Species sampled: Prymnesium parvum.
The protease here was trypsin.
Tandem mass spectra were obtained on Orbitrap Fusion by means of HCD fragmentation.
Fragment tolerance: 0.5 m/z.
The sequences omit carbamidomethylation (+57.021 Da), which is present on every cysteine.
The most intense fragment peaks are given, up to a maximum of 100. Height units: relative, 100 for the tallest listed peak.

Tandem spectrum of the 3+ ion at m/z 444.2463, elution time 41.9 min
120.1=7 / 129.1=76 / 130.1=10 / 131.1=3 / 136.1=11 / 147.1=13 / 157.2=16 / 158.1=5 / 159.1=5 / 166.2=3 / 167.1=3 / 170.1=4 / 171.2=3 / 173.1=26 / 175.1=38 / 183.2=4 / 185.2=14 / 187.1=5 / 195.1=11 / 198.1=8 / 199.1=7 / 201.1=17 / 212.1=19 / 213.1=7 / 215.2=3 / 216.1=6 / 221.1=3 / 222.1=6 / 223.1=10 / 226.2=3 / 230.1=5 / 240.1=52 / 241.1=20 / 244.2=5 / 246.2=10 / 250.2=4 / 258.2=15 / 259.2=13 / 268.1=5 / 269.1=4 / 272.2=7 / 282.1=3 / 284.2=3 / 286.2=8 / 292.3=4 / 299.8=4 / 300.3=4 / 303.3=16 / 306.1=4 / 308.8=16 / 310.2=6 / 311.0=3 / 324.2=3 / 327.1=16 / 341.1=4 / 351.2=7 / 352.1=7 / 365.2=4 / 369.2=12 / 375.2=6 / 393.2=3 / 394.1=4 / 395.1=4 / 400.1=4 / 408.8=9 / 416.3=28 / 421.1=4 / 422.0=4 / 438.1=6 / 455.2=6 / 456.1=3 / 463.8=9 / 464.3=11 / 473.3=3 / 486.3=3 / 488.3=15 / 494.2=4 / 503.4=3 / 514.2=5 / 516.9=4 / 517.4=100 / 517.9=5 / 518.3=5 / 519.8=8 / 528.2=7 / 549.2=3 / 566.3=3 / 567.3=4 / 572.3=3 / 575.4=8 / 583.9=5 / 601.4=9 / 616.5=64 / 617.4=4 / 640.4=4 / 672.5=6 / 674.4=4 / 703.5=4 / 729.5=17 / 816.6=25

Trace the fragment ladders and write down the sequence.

The 3+ precursor ion, m/z 444.2463, has neutral mass 1329.717 Da.

Beginning at water plus a proton (19.018), read the y ions from the C-terminus:
y1 175.1: +156.1 = R
y2 303.3: +128.2 = K/Q
y3 416.3: +113.0 = L/I
y4 517.4: +101.1 = T
y5 616.5: +99.1 = V
y6 729.5: +113.0 = L/I
y7 816.6: +87.1 = S
Delta (MH+ - last y): 514.1 = an unread stretch

What the steps support is {514.1}SLVTL(K/Q)R; they leave the rest open. Mass does not tell L from I, so L stands for either.

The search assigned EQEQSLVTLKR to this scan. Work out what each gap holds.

- EQEQ: calculated 514.202, observed 514.1
The whole peptide comes to 1329.725 Da, against 1329.717 measured.

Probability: 0.99
Ions assigned:
- 157.2: y1-H2O
- 175.1: y1
- 230.1: a2
- 240.1: b2-H2O
- 258.2: b2
- 303.3: y2
- 308.8: y5++
- 369.2: b3-H2O
- 408.8: y7++
- 416.3: y3
- 463.8: y8-H2O++
- 517.4: y4
- 601.4: y10++
- 616.5: y5
- 617.4: y5 isotope
- 729.5: y6
- 816.6: y7